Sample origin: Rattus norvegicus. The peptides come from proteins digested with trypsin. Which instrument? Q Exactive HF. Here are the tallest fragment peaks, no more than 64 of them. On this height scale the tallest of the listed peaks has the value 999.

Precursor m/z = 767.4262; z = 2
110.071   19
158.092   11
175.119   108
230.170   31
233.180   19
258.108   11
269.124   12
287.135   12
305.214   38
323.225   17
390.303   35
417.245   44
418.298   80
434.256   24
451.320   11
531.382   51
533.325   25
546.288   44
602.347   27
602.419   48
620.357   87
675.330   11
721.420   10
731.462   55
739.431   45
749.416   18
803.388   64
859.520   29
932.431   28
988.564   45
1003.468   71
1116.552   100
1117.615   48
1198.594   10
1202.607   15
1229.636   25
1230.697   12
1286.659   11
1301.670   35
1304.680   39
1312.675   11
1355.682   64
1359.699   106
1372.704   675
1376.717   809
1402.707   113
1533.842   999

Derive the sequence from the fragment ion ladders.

The neutral mass of the precursor (m/z 767.4262, 2+) is 1532.838 Da.

y ladder as read from the C-terminus, with water plus a proton (19.018) as the base:
y1 175.119: +156.101 = R
y3 417.245: +242.126 = tentatively E + L/I, order unknown
y4 546.288: +129.043 = E
y5 675.330: +129.042 = E
y6 803.388: +128.058 = Q
y7 932.431: +129.043 = E
y8 1003.468: +71.037 = A
y9 1116.552: +113.084 = L/I
Gap from the last y ion to MH+: 417.29 = L/I with the terminal +304.21

Starting from a proton (1.007), the b series reads from the N-terminus:
b1 418.298: +417.291 = L/I with the terminal +304.21
b2 531.382: +113.084 = L/I
b3 602.419: +71.037 = A
b4 731.462: +129.043 = E
b5 859.520: +128.058 = Q
b6 988.564: +129.044 = E
b7 1117.615: +129.051 = E
b8 1230.697: +113.082 = L/I
The gap from the last b ion to the whole peptide (MH+, less water) is 285.14, which corresponds to tentatively E + R, or V + W, order unknown

b 1230.697 plus y 175.119 differs from the neutral mass plus two protons by 129.04 = E

Peptide: [+304.2071]-LLAEQEELER | calculated mass: 1532.837 Da. The ladders do not distinguish L from I.

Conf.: firm
Labelled peaks:
m/z 158.092: y1-NH3
m/z 175.119: y1
m/z 287.135: y2-NH3
m/z 305.214: whole tag
m/z 390.303: a1
m/z 417.245: y3
m/z 418.298: b1
m/z 531.382: b2
m/z 546.288: y4
m/z 602.419: b3
m/z 675.330: y5
m/z 731.462: b4
m/z 803.388: y6
m/z 859.520: b5
m/z 932.431: y7
m/z 988.564: b6
m/z 1003.468: y8
m/z 1116.552: y9
m/z 1117.615: b7
m/z 1230.697: b8
m/z 1533.842: p